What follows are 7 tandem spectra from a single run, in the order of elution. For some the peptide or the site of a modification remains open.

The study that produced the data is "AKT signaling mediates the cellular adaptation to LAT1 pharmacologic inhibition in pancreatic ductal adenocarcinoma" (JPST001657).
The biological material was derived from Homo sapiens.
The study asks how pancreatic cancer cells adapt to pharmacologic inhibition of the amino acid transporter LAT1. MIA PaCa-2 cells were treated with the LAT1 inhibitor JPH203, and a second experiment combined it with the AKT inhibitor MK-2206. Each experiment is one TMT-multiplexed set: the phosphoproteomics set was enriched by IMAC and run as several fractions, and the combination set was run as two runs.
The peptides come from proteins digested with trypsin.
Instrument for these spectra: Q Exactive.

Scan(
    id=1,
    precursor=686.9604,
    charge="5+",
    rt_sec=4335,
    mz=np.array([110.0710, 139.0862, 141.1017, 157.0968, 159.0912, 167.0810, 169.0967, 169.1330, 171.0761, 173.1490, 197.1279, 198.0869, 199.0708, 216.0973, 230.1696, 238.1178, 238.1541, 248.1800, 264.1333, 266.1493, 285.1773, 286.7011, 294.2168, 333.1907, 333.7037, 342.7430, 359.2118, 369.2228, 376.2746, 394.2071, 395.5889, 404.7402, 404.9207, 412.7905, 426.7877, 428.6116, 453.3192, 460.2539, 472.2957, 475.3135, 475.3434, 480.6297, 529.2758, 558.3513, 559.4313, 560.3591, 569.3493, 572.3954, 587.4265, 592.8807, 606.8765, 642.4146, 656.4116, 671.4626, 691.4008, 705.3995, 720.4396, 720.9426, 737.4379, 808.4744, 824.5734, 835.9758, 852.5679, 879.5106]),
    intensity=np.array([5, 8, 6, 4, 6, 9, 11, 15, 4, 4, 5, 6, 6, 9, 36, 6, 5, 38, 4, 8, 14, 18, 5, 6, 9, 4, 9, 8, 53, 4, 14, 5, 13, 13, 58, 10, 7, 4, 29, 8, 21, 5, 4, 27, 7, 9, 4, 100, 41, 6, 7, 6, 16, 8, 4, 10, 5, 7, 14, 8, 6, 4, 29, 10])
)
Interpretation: (tmt)-K(tmt)PPAPPS(ph)PVQSQS(ph)PSTNWSPAVPVK(tmt) (50%); (tmt)-K(tmt)PPAPPS(ph)PVQSQSPSTNWS(ph)PAVPVK(tmt) (25%); (tmt)-K(tmt)PPAPPS(ph)PVQSQSPS(ph)TNWSPAVPVK(tmt) (10%); (tmt)-K(tmt)PPAPPS(ph)PVQS(ph)QSPSTNWSPAVPVK(tmt) (10%)
The peaks do not settle the modification site.
Protein match: Serine/arginine repetitive matrix protein 1 (SRRM1, Q8IYB3)
Assignments for the leading candidate: 141.1017 int(PA-CO), 159.0912 immonium W, 169.0967 int(PA), 169.1330 int(PV-CO), 197.1279 int(PV), 198.0869 int(QS-H2O), 216.0973 int(QS), 230.1696 intact tag, 266.1493 int(PPA), 286.7011 y3 2+, 294.2168 b1 2+, 342.7430 b2 2+, 376.2746 y1, 426.7877 b4 2+, 460.2539 int(PPAPP), 475.3135 b5 2+, 475.3434 y2, 558.3513 b7-H3PO4 2+, 559.4313 a1, 572.3954 y3, 587.4265 b1, 606.8765 b8-H3PO4 2+, 656.4116 b9-H3PO4 2+, 671.4626 y4, 705.3995 b9 2+, 720.4396 b10-H3PO4 2+, 720.9426 b10-H3PO4 2+ isotope, 824.5734 a4, 852.5679 b4

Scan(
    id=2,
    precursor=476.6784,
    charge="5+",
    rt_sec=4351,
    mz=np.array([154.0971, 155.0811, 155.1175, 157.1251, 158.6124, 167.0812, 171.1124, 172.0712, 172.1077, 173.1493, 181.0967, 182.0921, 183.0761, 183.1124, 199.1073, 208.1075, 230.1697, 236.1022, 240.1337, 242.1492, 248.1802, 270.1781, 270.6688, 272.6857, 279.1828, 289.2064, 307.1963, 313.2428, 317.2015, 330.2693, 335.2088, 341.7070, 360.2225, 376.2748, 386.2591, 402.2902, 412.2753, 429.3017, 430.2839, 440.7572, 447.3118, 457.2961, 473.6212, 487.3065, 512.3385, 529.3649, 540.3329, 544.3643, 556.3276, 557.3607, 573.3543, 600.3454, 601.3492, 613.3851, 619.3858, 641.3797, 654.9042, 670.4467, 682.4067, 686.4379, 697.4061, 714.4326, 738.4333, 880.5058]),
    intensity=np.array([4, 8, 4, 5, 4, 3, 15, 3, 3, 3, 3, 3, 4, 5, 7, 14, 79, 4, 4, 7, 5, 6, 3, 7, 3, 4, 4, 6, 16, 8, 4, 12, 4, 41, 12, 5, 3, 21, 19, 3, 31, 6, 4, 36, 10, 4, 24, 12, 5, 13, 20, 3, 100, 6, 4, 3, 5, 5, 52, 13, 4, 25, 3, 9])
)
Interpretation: (tmt)-SLGNILQAK(tmt)PTSS(ph)PAK(tmt) (95%)
Protein match: Treacle protein (TCOF1, Q13428)
Assignments: 171.1124 int(LG), 172.0712 int(GN), 181.0967 int(PT-H2O), 199.1073 int(PT), 230.1697 intact tag, 242.1492 int(LQ), 272.6857 y3 2+, 289.2064 a1, 307.1963 y4-H3PO4 2+, 317.2015 b1, 376.2748 y1, 402.2902 a2, 412.2753 b2-H2O, 429.3017 y2-H2O, 430.2839 b2, 447.3118 y2, 487.3065 b3, 544.3643 y3, 557.3607 int(QAK(tmt)), 573.3543 a4, 601.3492 b4, 613.3851 y4-H3PO4, 670.4467 int(LQAK(tmt)), 686.4379 a5, 697.4061 b5-NH3, 714.4326 b5

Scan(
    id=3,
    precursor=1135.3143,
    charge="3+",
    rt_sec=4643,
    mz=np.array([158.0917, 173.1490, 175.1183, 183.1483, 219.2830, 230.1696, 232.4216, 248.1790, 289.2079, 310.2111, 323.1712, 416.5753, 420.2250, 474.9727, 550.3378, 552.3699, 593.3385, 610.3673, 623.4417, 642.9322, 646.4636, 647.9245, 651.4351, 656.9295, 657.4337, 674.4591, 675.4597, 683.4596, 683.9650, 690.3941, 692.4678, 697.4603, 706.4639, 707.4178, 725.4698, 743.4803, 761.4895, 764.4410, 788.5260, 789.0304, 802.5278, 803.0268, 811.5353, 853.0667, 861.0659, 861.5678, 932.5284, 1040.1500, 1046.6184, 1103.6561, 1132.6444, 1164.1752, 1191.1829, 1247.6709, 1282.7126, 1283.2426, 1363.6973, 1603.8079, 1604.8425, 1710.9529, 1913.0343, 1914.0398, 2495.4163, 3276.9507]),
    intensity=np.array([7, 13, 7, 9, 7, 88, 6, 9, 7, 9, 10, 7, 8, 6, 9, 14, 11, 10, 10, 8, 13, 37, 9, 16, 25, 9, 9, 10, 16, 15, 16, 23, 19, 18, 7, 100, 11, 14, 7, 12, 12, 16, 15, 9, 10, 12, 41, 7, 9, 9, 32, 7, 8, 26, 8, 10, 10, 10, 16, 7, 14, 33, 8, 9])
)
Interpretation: (tmt)-SK(tmt)S(ph)PPK(tmt)VPIVIQDDSLPAGPPPQIR (95%)
Protein match: SUZ RNA-binding domain-containing (SZRD1, Q7Z422)
Assignments: 158.0917 y1-NH3, 175.1183 y1, 230.1696 intact tag, 289.2079 a1, 310.2111 int(VPI), 323.1712 int(PPQ), 420.2250 int(PPPQ), 552.3699 int(PPK(tmt)), 593.3385 y5-NH3, 610.3673 y5, 646.4636 a2, 647.9245 b6-H3PO4 2+, 651.4351 int(PPK(tmt)V), 657.4337 b2-NH3, 674.4591 b2, 690.3941 y6-NH3, 697.4603 b7-H3PO4 2+, 707.4178 y6, 743.4803 b3-H3PO4, 764.4410 y7, 802.5278 b9-H3PO4 2+, 803.0268 b9-H3PO4 2+ isotope, 861.5678 int(PPK(tmt)VPI), 932.5284 y9, 1132.6444 y11, 1247.6709 y12, 1913.0343 y18

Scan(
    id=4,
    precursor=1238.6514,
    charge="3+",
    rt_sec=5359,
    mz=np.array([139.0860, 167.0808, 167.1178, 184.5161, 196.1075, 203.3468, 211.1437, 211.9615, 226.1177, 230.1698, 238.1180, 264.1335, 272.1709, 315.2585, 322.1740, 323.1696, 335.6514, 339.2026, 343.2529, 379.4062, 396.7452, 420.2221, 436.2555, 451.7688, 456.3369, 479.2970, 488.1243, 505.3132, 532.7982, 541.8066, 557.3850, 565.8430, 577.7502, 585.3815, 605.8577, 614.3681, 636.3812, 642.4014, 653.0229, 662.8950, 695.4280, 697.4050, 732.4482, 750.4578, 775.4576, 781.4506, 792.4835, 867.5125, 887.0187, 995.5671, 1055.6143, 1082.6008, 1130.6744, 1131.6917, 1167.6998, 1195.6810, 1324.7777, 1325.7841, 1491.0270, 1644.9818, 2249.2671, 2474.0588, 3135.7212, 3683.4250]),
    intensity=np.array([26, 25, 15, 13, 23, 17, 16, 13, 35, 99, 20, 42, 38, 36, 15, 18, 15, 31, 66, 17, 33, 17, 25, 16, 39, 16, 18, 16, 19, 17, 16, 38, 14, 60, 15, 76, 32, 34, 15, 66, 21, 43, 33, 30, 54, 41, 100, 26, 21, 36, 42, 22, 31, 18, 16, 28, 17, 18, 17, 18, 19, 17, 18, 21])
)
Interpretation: (tmt)-ILEGPQQSLSGS(ph)PLQPIPAS(ph)PPPQIPPGLRPR (90%); (tmt)-ILEGPQQSLS(ph)GSPLQPIPAS(ph)PPPQIPPGLRPR (10%)
The peaks do not settle the modification site.
Protein match: DNA-directed RNA polymerase I subunit RPA34 (POLR1G, O15446)
Assignments for the leading candidate: 211.1437 int(PL), 226.1177 int(PQ), 230.1698 intact tag, 272.1709 y2, 315.2585 a1, 323.1696 int(PPQ), 339.2026 int(PLQ), 343.2529 b1, 396.7452 y7 2+, 420.2221 int(PPPQ), 436.2555 int(PLQP), 456.3369 b2, 557.3850 a3, 565.8430 y10 2+, 585.3815 b3, 605.8577 y11-NH3 2+, 614.3681 y11 2+, 642.4014 b4, 662.8950 y12 2+, 695.4280 y6, 697.4050 y13-H3PO4 2+, 775.4576 y7-NH3, 781.4506 y15-H3PO4 2+, 792.4835 y7, 867.5125 b6, 995.5671 b7, 1055.6143 y20-H3PO4 2+, 1082.6008 b8, 1130.6744 y10, 1195.6810 b9, 1324.7777 y12, 1325.7841 y12 isotope

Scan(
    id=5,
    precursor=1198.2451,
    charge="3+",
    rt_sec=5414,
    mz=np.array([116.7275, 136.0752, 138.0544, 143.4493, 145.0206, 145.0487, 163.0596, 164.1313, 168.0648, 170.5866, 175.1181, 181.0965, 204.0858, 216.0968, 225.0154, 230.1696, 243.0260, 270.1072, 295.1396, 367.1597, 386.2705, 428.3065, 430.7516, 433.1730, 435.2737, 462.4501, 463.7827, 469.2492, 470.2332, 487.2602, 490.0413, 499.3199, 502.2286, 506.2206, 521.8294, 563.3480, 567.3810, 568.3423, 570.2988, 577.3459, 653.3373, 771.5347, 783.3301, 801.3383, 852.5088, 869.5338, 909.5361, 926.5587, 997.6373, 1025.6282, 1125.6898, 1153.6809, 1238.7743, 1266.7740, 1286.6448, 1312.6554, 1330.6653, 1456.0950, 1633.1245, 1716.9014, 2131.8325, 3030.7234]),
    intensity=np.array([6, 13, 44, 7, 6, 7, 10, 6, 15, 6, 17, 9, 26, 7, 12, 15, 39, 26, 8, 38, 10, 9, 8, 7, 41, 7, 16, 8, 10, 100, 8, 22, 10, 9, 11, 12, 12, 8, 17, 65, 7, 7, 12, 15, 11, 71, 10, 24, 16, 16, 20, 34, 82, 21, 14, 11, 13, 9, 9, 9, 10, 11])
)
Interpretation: (tmt)-RVVLGDGVQLPPGDYSTT(ph)PGGTLFSTT(ph)PGGTR (35%); (tmt)-RVVLGDGVQLPPGDYS(ph)TTPGGTLFSTT(ph)PGGTR (15%); (tmt)-RVVLGDGVQLPPGDY(ph)STTPGGTLFSTT(ph)PGGTR (15%); (tmt)-RVVLGDGVQLPPGDYST(ph)TPGGTLFSTT(ph)PGGTR (10%)
The peaks do not settle the modification site.
Assignments for the leading candidate: 136.0752 immonium Y, 175.1181 y1, 216.0968 int(GGT), 230.1696 intact tag, 270.1072 int(PGD), 367.1597 int(PPGD), 386.2705 b1, 433.1730 int(PGDY), 435.2737 b6 2+, 463.7827 b7 2+, 469.2492 y5-H2O, 470.2332 y5-NH3, 487.2602 y5, 567.3810 b3-NH3, 568.3423 b9-H2O 2+, 570.2988 y6-H3PO4, 577.3459 b9 2+, 852.5088 b6-NH3, 869.5338 b6, 909.5361 b7-NH3, 926.5587 b7, 997.6373 a8, 1025.6282 b8, 1125.6898 a9, 1153.6809 b9, 1238.7743 a10, 1266.7740 b10, 1286.6448 b23-H2O 2+, 1330.6653 y14-H3PO4

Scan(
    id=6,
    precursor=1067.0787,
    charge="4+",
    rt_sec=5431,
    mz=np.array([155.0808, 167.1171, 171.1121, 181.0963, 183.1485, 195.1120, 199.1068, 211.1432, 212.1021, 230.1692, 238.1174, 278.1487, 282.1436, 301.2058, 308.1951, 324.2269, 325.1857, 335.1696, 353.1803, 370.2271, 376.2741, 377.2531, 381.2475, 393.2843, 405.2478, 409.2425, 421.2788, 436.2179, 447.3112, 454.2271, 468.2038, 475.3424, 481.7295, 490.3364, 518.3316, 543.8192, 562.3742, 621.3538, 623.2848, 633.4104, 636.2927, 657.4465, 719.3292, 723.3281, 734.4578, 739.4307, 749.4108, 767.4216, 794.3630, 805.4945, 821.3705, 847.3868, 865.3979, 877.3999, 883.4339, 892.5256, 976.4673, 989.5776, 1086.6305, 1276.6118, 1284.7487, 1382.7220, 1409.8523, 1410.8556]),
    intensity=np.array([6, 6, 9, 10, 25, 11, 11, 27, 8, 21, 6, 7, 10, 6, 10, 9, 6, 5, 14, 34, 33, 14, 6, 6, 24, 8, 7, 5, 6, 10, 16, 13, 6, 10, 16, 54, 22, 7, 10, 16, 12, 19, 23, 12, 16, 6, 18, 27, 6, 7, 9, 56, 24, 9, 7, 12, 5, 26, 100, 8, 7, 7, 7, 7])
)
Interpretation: (tmt)-AS(ph)PATQPPPLLPPSATGPDATVGGPAPTPLLPPSATASVK(tmt) (90%)
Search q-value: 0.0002; Protein match: KH domain-containing, RNA-binding, signal transduction-associated protein 1 (KHDRBS1, Q07666)
Assignments: 155.0808 int(GP), 167.1171 int(PP-CO), 171.1121 int(PT-CO), 181.0963 int(PT-H2O), 183.1485 int(PL-CO), 195.1120 int(PP), 199.1068 int(PT), 211.1432 int(PL), 212.1021 int(GGP), 230.1692 intact tag, 282.1436 int(PPS), 301.2058 b1, 308.1951 int(PPL), 324.2269 int(PLL), 353.1803 int(PPSA), 370.2271 b2-H3PO4, 376.2741 y1, 405.2478 int(PPPL), 409.2425 int(PTPL), 421.2788 int(PPLL), 454.2271 int(PPSAT), 468.2038 b2, 475.3424 y2, 518.3316 int(PPPLL), 543.8192 y9 2+, 562.3742 y3, 633.4104 y4, 636.2927 b4, 719.3292 b5-H2O, 734.4578 y5, 767.4216 b6-H3PO4, 805.4945 y6, 847.3868 b6-H2O, 865.3979 b6, 892.5256 y7, 989.5776 y8, 1086.6305 y9, 1284.7487 b11-H3PO4, 1382.7220 b11, 1409.8523 y12, 1410.8556 y12 isotope

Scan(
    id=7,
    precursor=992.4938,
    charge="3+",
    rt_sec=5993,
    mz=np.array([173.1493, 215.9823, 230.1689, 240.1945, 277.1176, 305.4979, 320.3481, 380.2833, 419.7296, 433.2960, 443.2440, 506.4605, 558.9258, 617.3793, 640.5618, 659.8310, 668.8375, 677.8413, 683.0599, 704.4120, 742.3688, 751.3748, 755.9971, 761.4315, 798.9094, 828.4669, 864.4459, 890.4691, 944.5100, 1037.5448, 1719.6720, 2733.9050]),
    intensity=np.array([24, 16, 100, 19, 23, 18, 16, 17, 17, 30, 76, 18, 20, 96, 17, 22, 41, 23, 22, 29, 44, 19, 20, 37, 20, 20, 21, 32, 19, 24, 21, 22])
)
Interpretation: (tmt)-SGS(ph)PRPTEPTDFLMLFEGSPSGK(tmt) (90%); (tmt)-S(ph)GSPRPTEPTDFLMLFEGSPSGK(tmt) (5%)
The peaks do not settle the modification site.
Protein match: Centrosomal protein of 131 kDa (CEP131, Q9UPN4)
Assignments for the leading candidate: 230.1689 intact tag, 277.1176 int(FE), 433.2960 y2, 443.2440 b3-H3PO4, 617.3793 y4, 668.8375 b11-H3PO4 2+, 704.4120 y5, 742.3688 b12-H3PO4 2+, 761.4315 y6, 798.9094 b13-H3PO4 2+, 890.4691 y7, 1037.5448 y8